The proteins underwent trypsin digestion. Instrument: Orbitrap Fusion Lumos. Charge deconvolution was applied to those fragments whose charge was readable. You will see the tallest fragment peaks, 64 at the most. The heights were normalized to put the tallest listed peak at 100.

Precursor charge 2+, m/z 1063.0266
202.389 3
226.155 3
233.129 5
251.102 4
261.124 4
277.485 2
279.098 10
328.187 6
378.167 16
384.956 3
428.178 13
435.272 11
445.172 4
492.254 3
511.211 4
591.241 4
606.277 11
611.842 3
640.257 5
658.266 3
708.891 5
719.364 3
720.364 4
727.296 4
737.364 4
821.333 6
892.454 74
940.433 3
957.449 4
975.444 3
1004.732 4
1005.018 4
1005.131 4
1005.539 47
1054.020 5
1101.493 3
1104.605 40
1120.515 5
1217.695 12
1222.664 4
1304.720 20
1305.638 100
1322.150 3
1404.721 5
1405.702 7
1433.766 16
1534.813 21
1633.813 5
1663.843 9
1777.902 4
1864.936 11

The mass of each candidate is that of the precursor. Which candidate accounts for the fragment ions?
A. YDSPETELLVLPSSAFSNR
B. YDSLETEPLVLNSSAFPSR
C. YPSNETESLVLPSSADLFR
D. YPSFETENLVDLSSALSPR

Answer: C
b and y ions matched to peaks: 1 for A, 2 for B, 15 for C and 3 for D.

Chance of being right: 99%
Ions assigned:
m/z 233.129: a2
m/z 261.124: b2
m/z 428.178: internal-PSNE
m/z 435.272: y3
m/z 445.172: b4-NH3
m/z 591.241: b5
m/z 658.266: internal-PSNETE
m/z 821.333: b7
m/z 892.454: y8
m/z 1005.539: y9
m/z 1054.020: precursor-H2O^2
m/z 1104.605: y10
m/z 1120.515: b10
m/z 1217.695: y11
m/z 1304.720: y12
m/z 1433.766: y13
m/z 1534.813: y14
m/z 1663.843: y15
m/z 1777.902: y16
m/z 1864.936: y17